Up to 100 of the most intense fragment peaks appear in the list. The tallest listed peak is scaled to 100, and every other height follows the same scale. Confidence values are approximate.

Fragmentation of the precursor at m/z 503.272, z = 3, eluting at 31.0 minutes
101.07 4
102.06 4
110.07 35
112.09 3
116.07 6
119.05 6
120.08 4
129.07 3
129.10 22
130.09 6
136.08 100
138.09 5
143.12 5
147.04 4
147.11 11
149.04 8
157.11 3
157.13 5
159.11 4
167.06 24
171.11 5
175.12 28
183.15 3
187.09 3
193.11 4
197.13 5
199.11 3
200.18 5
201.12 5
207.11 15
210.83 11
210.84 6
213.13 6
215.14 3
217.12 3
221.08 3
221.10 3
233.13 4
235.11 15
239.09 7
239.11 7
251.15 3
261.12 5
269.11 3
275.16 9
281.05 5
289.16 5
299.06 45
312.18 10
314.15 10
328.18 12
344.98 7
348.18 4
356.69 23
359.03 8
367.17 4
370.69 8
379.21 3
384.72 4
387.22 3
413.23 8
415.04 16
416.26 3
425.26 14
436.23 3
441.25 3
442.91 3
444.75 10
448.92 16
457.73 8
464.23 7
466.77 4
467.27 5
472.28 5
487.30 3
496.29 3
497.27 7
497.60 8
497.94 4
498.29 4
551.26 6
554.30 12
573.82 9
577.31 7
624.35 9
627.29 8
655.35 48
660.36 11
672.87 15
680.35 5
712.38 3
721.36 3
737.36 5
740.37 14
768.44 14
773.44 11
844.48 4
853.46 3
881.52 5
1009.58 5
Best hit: YPTHQIITELHR - almost certain
Elemental formula: C68H106N20O19
Bond coverage: 11 of 11
From protein: NADH dehydrogenase-like protein YjlD (yjlD, P80861)
Observed mass: 1506.794 Da
Explained peaks: {"imm(Y)": 136.08, "y(5)": 655.35, "imm(H)": 110.07, "y(1)": 175.12, "y(11)(3+)": 448.92, "y(11)(2+)": 672.87, "y(3)": 425.26, "y(6)": 768.44, "b(6)": 740.37, "y(4)": 554.30, "y(5)(2+)": 328.18, "b(5)(2+)": 314.15, "y(2)": 312.18, "y(10)(2+)": 624.35, "y(9)(2+)": 573.82, "b(5)": 627.29, "p-17(3+)": 497.60, "b(6)(2+)": 370.69, "int PTHQ": 464.23, "int TH": 239.11, "int PTHQI": 577.31, "p-18(3+)": 497.27, "y(3)(2+)": 213.13, "b(2)": 261.12, "int IT-18": 197.13, "y(7)": 881.52, "int PT-28": 171.11, "y(8)": 1009.58, "imm(E)": 102.06, "a(2)": 233.13, "imm(Q)": 101.07, "int THQ": 367.17, "y(6)(2+)": 384.72, "y(8)-18(2+)": 496.29, "int IT": 215.14, "a(6)": 712.38, "int LH": 251.15, "y(1)-18": 157.11, "int TH-18": 221.10, "int PT": 199.11, "int HQI": 379.21, "b(7)": 853.46, "imm(R-17)": 112.09}

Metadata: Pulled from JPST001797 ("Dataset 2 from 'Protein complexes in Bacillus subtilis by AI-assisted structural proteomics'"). Organism(s): Bacillus subtilis subsp. subtilis str. 168. Sample conditions: strain: 168; material: cell debris (insoluble fraction); treatment: in-cell crosslinking with DSSO; fraction: SCX 14. The protein sample was treated with trypsin for digestion. Acquisition was done on Q Exactive HF.